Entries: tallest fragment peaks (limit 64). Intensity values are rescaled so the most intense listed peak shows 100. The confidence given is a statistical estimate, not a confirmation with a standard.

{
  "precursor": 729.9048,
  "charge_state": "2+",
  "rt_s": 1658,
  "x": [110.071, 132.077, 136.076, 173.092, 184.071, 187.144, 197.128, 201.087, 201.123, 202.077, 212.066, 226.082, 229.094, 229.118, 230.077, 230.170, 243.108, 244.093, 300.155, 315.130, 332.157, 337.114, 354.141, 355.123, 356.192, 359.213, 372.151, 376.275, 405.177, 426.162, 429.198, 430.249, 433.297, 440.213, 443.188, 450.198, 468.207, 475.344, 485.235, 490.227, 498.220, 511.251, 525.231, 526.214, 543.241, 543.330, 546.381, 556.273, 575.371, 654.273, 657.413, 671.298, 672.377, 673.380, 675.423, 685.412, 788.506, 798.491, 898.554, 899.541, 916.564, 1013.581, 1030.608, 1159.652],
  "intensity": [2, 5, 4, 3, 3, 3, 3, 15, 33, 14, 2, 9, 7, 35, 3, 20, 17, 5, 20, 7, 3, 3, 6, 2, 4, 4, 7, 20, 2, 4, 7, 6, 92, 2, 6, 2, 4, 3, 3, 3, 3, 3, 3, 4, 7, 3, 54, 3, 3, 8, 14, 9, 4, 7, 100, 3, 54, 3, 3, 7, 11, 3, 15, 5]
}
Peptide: DLAENQIEIGK(+229.16) (0.99)
Calculated mass: 1457.7929 Da; Precursor mass error: +1.5 ppm; Cleavages seen: 9 of 10; Protein: Transcription antitermination protein NusB (EU348_01975, A0A411DHY2); Location: 55-65; Neutral mass: 1457.795 Da; Order not shown by the fragments: D1-L2
Ions assigned: 173.09 -> AE-CO internal, 201.09 -> AE internal, 201.12 -> a2, 226.08 -> EN-H2O internal, 229.12 -> b2, 230.17 -> tag ion, 243.11 -> NQ internal, 244.09 -> EN internal, 300.16 -> b3, 315.13 -> AEN internal, 354.14 -> ENQ-H2O internal, 356.19 -> NQI internal, 372.15 -> ENQ internal, 376.28 -> y1, 429.20 -> b4, 433.30 -> y2, 443.19 -> AENQ internal, 485.24 -> ENQI internal, 525.23 -> b5-H2O, 526.21 -> b5-NH3, 543.24 -> b5, 546.38 -> y3, 654.27 -> b6-NH3, 657.41 -> y4-H2O, 671.30 -> b6, 675.42 -> y4, 788.51 -> y5, 898.55 -> y6-H2O, 899.54 -> y6-NH3, 916.56 -> y6, 1013.58 -> y7-NH3, 1030.61 -> y7, 1159.65 -> y8

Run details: The sample under study is from Chryseobacterium sp. P567. Experimental condition: strain: WX1; material: cells; time: 24 h; medium: doxycycline degradation medium. Digest: trypsin. Fragmentation: HCD; instrument: Orbitrap Exploris 480.